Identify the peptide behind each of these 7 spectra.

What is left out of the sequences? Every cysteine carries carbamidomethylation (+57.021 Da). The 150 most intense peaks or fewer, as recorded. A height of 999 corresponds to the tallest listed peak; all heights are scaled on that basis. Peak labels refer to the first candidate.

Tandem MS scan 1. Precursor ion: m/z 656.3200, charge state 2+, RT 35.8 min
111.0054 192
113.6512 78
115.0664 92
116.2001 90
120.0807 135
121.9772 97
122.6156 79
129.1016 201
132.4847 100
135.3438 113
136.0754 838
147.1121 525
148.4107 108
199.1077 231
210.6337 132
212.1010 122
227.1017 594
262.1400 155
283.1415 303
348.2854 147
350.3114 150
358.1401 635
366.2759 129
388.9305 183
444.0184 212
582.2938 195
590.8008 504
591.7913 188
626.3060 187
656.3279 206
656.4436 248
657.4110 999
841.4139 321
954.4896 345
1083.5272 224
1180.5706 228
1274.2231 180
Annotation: 147.11 y1 +K, 262.14 y2 +D, 841.41 y7, 954.49 y8 +I, 1083.53 y9 +E, 1180.57 y10 +P, 590.80 y10 2+, 358.14 b3 +MPE, 129.10 y1-H2O, 582.29 y10-NH3 2+
Shortlist:
1. MPEINTNHLDK (99%)
Error: -2.6 ppm | Precursor neutral mass: 1310.625 Da | Residues whose order the peaks leave open: N5-L9

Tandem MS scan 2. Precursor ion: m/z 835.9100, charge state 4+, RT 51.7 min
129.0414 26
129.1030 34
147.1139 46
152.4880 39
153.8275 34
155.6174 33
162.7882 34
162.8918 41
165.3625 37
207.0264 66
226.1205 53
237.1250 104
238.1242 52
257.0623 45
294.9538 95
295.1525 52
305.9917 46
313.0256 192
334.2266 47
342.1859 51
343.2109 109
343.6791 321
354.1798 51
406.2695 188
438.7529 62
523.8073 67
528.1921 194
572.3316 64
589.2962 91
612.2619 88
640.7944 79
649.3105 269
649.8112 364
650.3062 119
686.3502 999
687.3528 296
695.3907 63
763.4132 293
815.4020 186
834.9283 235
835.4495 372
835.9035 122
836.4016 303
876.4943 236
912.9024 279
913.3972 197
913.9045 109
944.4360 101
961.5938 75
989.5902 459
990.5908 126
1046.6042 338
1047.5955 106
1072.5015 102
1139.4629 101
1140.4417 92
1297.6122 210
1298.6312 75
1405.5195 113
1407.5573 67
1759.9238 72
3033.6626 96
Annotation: 589.30 y5, 295.15 y5 2+, 686.35 y6 +P, 343.68 y6 2+, 815.40 y7 +E, 944.44 y8 +E, 1072.50 y9 +Q, 1297.61 y11 +PQ, 649.31 y11 2+, 912.90 y16 2+, 343.21 b3 +RSV, 763.41 b7, 876.49 b8 +L, 438.75 b8 2+, 989.59 b9 +I, 1046.60 b10 +G, 523.81 b10 2+, 572.33 b11 2+ +P, 640.79 y11-NH3 2+, 961.59 a9, 226.12 int. PQ, 342.19 int. PML, 354.18 int. PQQ, 612.26 int. PQQEE, 649.81 y11 2+ isotope, 687.35 y6 isotope, 913.40 y16 2+ isotope, 913.90 y16 2+ 2nd isotope, 990.59 b9 isotope
Shortlist:
1. RSVPPPELIGPMLEPGDEEPQQEEPPTESR (90%)
Error: +5.4 ppm | Precursor neutral mass: 3339.611 Da | Residues whose order the peaks leave open: R1-V3, P4-E7, M12-E14, P15-E19, P20-Q21, P26-R30

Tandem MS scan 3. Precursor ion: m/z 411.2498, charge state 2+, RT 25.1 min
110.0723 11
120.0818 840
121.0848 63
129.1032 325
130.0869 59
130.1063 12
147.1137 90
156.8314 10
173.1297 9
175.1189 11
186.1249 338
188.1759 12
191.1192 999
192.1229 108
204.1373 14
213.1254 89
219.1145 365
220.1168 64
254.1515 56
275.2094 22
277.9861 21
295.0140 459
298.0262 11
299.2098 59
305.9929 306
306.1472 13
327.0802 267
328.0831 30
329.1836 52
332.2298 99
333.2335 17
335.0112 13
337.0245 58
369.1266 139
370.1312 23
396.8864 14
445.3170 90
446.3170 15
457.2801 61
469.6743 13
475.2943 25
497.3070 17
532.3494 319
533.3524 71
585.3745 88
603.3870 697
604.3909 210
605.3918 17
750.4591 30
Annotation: 147.11 y1 +K, 275.21 y2 +K, 332.23 y3 +G, 445.32 y4 +L, 532.35 y5 +S, 603.39 y6 +A, 750.46 y7 +F, 219.11 b2 +AF, 129.10 y1-H2O, 130.09 y1-NH3, 585.37 y6-H2O, 191.12 a2, 186.12 int. GK, 299.21 int. LGK, 306.15 int. FAS, 329.18 int. ASLG, 120.08 imm(F), 121.08 imm(F) isotope, 130.11 y1-H2O isotope, 192.12 a2 isotope, 220.12 b2 isotope, 333.23 y3 isotope, 446.32 y4 isotope, 533.35 y5 isotope, 604.39 y6 isotope, 605.39 y6 2nd isotope
Shortlist:
1. AFASLGKK (99%)
Error: +5.3 ppm | Precursor neutral mass: 820.485 Da | Residues whose order the peaks leave open: none

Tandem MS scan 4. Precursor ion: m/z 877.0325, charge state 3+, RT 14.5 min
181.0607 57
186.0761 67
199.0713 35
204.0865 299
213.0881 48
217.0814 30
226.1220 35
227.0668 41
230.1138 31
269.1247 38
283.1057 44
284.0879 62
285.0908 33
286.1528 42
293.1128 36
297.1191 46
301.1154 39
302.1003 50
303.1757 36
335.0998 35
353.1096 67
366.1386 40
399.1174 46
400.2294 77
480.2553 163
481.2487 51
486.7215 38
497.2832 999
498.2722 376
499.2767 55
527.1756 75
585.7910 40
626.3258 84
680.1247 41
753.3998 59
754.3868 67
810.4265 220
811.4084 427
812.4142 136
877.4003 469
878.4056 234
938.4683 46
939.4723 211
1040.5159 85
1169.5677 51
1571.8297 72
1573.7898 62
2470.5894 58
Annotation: 303.18 y2 +QR, 400.23 y3 +P, 497.28 y4 +P, 626.33 y5 +Q[Deamidated], 754.39 y6 +Q, 811.41 y7 +G, 939.47 y8 +Q, 1040.52 y9 +T, 1169.57 y10 +E, 302.10 b3 +EDG, 286.15 y2-NH3, 480.26 y4-NH3, 227.07 b2-H2O, 284.09 b3-H2O, 399.12 b4-NH3, 527.18 b5-H2O, 217.08 a2, 230.11 int. TQ, 283.11 int. GNE-H2O, 301.12 int. GNE, 812.41 y7 isotope
Shortlist:
1. EDGNEEDKENQGDETQGQQ[Deamidated]PPQR (85%)
Error: -1.9 ppm | Precursor neutral mass: 2628.076 Da | Residues whose order the peaks leave open: E1-G3, N4-D13, Q22-R23

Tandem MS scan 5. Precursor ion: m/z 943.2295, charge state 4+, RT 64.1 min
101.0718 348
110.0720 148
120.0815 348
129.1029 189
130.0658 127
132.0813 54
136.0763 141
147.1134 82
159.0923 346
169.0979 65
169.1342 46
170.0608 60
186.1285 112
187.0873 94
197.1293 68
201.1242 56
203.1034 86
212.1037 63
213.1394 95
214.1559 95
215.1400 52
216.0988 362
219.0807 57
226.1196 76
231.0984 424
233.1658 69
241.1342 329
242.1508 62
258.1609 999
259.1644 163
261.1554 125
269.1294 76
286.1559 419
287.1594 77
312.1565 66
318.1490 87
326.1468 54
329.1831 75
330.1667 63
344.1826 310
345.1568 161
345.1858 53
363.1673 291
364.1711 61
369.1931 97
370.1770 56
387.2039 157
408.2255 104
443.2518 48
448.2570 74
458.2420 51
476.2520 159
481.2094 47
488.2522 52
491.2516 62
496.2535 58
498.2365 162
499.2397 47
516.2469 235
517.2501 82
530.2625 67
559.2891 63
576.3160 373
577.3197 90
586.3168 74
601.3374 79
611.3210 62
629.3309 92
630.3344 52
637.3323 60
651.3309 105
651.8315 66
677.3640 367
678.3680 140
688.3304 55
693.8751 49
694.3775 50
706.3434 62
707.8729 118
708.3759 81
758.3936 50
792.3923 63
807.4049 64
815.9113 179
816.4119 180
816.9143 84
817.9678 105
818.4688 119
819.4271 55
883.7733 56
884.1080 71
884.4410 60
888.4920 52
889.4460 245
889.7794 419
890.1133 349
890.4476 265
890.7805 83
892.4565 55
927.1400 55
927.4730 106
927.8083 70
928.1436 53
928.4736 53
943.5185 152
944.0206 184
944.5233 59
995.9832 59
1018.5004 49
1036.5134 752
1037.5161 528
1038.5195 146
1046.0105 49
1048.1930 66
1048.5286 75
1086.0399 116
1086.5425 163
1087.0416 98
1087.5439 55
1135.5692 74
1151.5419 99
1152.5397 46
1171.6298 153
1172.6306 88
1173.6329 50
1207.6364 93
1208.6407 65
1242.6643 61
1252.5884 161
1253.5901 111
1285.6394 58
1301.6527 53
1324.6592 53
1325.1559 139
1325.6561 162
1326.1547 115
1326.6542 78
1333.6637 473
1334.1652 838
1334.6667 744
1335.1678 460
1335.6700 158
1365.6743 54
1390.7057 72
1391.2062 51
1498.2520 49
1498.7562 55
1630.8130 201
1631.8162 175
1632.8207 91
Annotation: 147.11 y1 +K, 261.16 y2 +N, 408.23 y3 +F, 576.32 y5 +PA, 677.36 y6 +T, 792.39 y7 +D, 1036.51 y9 +PF, 1151.54 y10 +D, 1252.59 y11 +T, 1365.67 y12 +L, 1086.04 y19 2+, 1333.66 y24 2+, 889.45 y24 3+, 927.14 y25 3+ +I, 286.16 b2 +WV, 387.20 b3 +T, 516.25 b4 +E, 629.33 b5 +I, 129.10 y1-H2O, 559.29 y5-NH3, 1018.50 y9-H2O, 1324.66 y24-H2O 2+, 1325.16 y24-NH3 2+, 369.19 b3-H2O, 498.24 b4-H2O, 611.32 b5-H2O, 758.39 b6-H2O, 258.16 a2, 488.25 a4, 601.34 a5, 169.10 int. PA, 197.13 int. LT-H2O, 201.12 int. VT, 203.10 int. TE-CO, 212.10 int. PN, 214.16 int. QI-CO, 215.14 int. LT, 216.10 int. SQ, 231.10 int. TE, 242.15 int. QI, 312.16 int. VTE-H2O, 326.15 int. PNN, 329.18 int. SQI, 330.17 int. VTE, 344.18 int. TEI, 345.16 int. FSQ-H2O, 363.17 int. FSQ, 443.25 int. VTEI, 476.25 int. IFSQ, 491.25 int. TEIF, 496.25 int. PNNGL, 101.07 imm(Q), 110.07 imm(H), 120.08 imm(F), 159.09 imm(W), 259.16 a2 isotope, 287.16 b2 isotope, 345.19 int. TEI isotope, 364.17 int. FSQ isotope, 499.24 b4-H2O isotope, 517.25 b4 isotope, 577.32 y5 isotope, 630.33 b5 isotope, 678.37 y6 isotope, 889.78 y24 3+ isotope, 890.11 y24 3+ 2nd isotope, 890.45 y24 3+ 3rd isotope, 927.47 y25 3+ isotope, 927.81 y25 3+ 2nd isotope, 928.14 y25 3+ 3rd isotope, 1037.52 y9 isotope, 1038.52 y9 2nd isotope, 1086.54 y19 2+ isotope, 1087.04 y19 2+ 2nd isotope, 1087.54 y19 2+ 3rd isotope, 1152.54 y10 isotope, 1253.59 y11 isotope, 1325.66 y24-NH3 2+ isotope, 1326.15 y24-NH3 2+ 2nd isotope, 1326.65 y24-NH3 2+ 3rd isotope, 1334.17 y24 2+ isotope, 1334.67 y24 2+ 2nd isotope, 1335.17 y24 2+ 3rd isotope
Shortlist:
1. WVTEIFSQIPNNGLPRPNFGHLTDPFDTPAFNK (99%)
Error: +5.3 ppm | Precursor neutral mass: 3768.889 Da | Residues whose order the peaks leave open: W1-V2, F6-Q8, P10-L14, P15-H21, P25-F26, P29-A30

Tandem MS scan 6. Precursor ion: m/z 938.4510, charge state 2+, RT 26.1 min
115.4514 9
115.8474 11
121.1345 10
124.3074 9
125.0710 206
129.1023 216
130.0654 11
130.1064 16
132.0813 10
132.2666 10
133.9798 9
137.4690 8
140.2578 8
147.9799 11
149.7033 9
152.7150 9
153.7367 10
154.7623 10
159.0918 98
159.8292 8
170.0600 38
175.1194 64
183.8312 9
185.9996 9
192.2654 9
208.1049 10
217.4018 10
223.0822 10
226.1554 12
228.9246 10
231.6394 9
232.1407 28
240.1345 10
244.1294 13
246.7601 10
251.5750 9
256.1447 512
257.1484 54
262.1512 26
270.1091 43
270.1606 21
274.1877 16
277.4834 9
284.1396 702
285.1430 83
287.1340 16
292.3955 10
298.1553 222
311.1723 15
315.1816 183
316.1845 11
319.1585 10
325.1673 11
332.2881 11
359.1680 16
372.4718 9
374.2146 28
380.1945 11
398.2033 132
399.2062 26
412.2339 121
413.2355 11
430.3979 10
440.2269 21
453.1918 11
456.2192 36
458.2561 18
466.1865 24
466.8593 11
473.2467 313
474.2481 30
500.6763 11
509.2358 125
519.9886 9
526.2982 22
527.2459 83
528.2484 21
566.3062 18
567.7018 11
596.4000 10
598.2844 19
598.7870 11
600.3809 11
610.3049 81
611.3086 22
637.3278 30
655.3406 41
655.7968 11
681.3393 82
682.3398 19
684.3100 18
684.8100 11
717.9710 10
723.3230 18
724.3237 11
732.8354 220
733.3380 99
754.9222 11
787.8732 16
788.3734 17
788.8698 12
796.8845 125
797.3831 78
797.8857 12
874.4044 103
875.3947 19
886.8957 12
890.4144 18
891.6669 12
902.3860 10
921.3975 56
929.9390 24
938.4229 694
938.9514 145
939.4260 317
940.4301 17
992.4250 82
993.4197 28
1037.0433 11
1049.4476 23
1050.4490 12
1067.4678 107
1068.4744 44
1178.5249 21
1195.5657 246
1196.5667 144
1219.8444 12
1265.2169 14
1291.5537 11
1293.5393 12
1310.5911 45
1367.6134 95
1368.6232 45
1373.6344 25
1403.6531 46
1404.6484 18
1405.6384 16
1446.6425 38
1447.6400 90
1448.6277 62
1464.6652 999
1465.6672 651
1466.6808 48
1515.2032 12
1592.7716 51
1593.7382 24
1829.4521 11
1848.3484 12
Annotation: 175.12 y1 +R, 262.15 y2 +S, 473.25 y4 +PN, 610.30 y5 +H, 1067.47 y9, 1310.59 y11 +DK, 655.80 y11 2+, 1367.61 y12 +G, 684.31 y12 2+, 1464.67 y13 +P, 732.84 y13 2+, 1592.77 y14 +K, 796.88 y14 2+, 284.14 b2 +PW, 412.23 b3 +K, 566.31 b5 +PG, 681.34 b6 +D, 1195.57 b10, 598.28 b10 2+, 1403.65 b12 +AH, 359.17 y3-NH3, 456.22 y4-NH3, 921.40 y8-NH3, 1446.64 y13-H2O, 1447.64 y13-NH3, 787.87 y14-H2O 2+, 788.37 y14-NH3 2+, 1178.52 b10-NH3, 256.14 a2, 929.94 parent-NH3 2+, 226.16 int. KP, 244.13 int. DK, 270.11 int. PGD, 315.18 int. WK, 398.20 int. KPGD, 466.19 int. PCAH, 527.25 int. PGDKE, 159.09 imm(W), 257.15 a2 isotope, 285.14 b2 isotope, 316.18 int. WK isotope, 399.21 int. KPGD isotope, 413.24 b3 isotope, 474.25 y4 isotope, 528.25 int. PGDKE isotope, 598.79 b10 2+ isotope, 611.31 y5 isotope, 682.34 b6 isotope, 684.81 y12 2+ isotope, 733.34 y13 2+ isotope, 788.87 y14-NH3 2+ isotope, 797.38 y14 2+ isotope, 797.89 y14 2+ 2nd isotope, 1068.47 y9 isotope, 1196.57 b10 isotope, 1368.62 y12 isotope, 1404.65 b12 isotope, 1465.67 y13 isotope, 1466.68 y13 2nd isotope
Shortlist:
1. PWKPGDKEPCAHPNSR (99%)
Error: +1.5 ppm | Precursor neutral mass: 1874.887 Da | Residues whose order the peaks leave open: P1-W2, E8-C10, P13-N14

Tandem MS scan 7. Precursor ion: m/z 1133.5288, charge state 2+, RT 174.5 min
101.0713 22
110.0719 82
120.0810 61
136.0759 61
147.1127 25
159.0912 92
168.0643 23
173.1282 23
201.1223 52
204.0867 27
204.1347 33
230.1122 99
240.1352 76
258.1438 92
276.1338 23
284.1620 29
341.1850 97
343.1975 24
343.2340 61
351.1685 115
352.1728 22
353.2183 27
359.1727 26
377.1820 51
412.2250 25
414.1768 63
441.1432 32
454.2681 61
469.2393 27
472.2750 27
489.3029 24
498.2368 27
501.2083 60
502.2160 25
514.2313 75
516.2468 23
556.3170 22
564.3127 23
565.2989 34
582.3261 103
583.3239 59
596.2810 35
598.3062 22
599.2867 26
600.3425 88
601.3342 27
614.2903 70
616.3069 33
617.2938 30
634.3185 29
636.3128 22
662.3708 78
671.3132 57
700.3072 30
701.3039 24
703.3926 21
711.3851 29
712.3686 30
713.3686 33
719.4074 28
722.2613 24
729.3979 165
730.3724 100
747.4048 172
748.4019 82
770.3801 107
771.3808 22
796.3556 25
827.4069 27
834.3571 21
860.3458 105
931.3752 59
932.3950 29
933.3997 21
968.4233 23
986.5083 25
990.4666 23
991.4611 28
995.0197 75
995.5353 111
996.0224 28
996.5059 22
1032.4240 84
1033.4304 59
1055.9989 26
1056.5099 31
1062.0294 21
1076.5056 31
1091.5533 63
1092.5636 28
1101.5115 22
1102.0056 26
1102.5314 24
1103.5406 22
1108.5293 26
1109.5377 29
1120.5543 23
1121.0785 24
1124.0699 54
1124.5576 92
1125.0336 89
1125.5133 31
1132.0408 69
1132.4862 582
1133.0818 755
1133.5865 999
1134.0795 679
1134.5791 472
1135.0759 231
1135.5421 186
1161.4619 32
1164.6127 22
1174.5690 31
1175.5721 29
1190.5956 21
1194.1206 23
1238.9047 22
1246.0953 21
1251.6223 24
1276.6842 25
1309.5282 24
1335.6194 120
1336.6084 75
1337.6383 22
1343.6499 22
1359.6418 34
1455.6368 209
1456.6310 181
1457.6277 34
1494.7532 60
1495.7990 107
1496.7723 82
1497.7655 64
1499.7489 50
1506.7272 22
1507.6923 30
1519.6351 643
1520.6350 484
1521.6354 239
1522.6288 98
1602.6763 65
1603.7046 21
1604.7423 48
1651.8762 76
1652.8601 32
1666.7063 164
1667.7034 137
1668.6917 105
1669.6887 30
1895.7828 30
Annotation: 147.11 y1 +K, 204.13 y2 +G, 351.17 y3 +M[Oxidation], 514.23 y4 +Y, 700.31 y5 +W, 860.35 y6 +C, 931.38 y7 +A, 1032.42 y8 +T, 1161.46 y9 +E, 1519.64 y12 +PNF, 1666.71 y13 +F, 1895.78 y15 +TQ, 258.14 b3 +LGS, 472.28 b5 +LT, 600.34 b6 +Q, 747.40 b7 +F, 636.31 y5-CH4SO, 968.42 y8-CH4SO, 1455.64 y12-CH4SO, 240.14 b3-H2O, 353.22 b4-H2O, 454.27 b5-H2O, 582.33 b6-H2O, 729.40 b7-H2O, 730.37 b7-NH3, 719.41 a7, 1101.51 parent-CH4SO 2+, 173.13 int. SL-CO, 201.12 int. SL, 230.11 int. TQ, 276.13 int. QF, 343.20 int. LTQ, 359.17 int. FPN, 377.18 int. TQF, 101.07 imm(Q), 120.08 imm(F), 136.08 imm(Y), 159.09 imm(W), 352.17 y3 isotope, 583.32 b6-H2O isotope, 748.40 b7 isotope, 1033.43 y8 isotope, 1102.01 parent-CH4SO 2+ isotope, 1456.63 y12-CH4SO isotope, 1457.63 y12-CH4SO 2nd isotope, 1520.64 y12 isotope, 1521.64 y12 2nd isotope, 1522.63 y12 3rd isotope, 1667.70 y13 isotope
Shortlist:
1. LGSLTQFPNFETACWYM[Oxidation]GK (99%)
Error: +8.6 ppm | Precursor neutral mass: 2265.043 Da | Residues whose order the peaks leave open: L1-S3, P8-F10

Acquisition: Sample source (organism): Homo sapiens. The proteins underwent trypsin digestion. Fragmentation method: HCD.